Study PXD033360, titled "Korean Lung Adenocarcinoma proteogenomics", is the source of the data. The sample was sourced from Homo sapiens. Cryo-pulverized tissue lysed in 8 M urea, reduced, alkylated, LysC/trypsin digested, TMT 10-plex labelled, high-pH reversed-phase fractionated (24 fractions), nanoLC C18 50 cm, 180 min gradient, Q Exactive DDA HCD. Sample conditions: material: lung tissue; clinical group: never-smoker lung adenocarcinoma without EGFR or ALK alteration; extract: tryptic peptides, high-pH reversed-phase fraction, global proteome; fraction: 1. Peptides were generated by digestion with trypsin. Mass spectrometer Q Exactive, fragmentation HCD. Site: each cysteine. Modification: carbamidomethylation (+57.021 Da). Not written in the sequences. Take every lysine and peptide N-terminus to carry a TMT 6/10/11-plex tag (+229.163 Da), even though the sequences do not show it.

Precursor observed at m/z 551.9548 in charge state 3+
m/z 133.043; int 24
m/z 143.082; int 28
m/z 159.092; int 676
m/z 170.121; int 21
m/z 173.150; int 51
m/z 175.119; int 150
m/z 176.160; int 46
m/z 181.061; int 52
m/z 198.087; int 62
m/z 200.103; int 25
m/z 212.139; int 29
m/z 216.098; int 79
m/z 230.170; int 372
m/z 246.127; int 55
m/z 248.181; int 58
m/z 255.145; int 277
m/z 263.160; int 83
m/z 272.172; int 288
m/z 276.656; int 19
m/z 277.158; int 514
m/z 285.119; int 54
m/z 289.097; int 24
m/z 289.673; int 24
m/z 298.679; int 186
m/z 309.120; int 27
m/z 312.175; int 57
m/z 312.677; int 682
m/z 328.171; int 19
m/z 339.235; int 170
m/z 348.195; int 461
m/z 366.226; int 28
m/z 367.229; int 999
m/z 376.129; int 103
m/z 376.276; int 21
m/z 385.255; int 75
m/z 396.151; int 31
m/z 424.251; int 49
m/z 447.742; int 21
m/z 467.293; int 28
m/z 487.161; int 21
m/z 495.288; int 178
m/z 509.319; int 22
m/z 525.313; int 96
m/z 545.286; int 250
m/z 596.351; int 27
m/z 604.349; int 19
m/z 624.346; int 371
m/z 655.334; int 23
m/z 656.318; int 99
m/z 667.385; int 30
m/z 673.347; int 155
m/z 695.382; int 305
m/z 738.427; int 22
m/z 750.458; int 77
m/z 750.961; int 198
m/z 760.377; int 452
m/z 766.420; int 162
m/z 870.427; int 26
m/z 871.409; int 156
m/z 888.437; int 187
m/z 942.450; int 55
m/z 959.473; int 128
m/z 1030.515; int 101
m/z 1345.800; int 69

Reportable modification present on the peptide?
Negative.

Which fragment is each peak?
175.119 y1+, 272.172 y2+, 385.255 y3+, 545.286 y4+, 673.347 y5+, 760.377 y6+, 888.437 y7+, 959.473 y8+, 1030.515 y9+, 367.229 b1+, 277.158 b2++, 624.346 b3+, 312.677 b3++, 695.382 b4+, 348.195 b4++, 766.420 b5+, 447.742 b6++, 255.145 y2-NH3+, 656.318 y5-NH3+, 870.427 y7-H2O+, 871.409 y7-NH3+, 942.450 y8-NH3+, 339.235 a1+, 525.313 a2+, 596.351 a3+, 667.385 a4+, 738.427 a5+, 143.082 int AA, 198.087 int QS-H2O, 200.103 int AQ, 216.098 int QS, 289.097 int QC, 376.129 int SQC, 133.043 immonium C(cam), 159.092 immonium W, 230.170 whole tag

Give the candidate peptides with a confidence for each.
HWAAAQSQCLPR
Match confidence: very high
Other contenders: none

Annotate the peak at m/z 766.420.
For m/z 766.420, the assignment is b5+: the first 5 residues (HWAAA), charge 1+.

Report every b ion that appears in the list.
b1, b2, b3, b4, b5 and b6.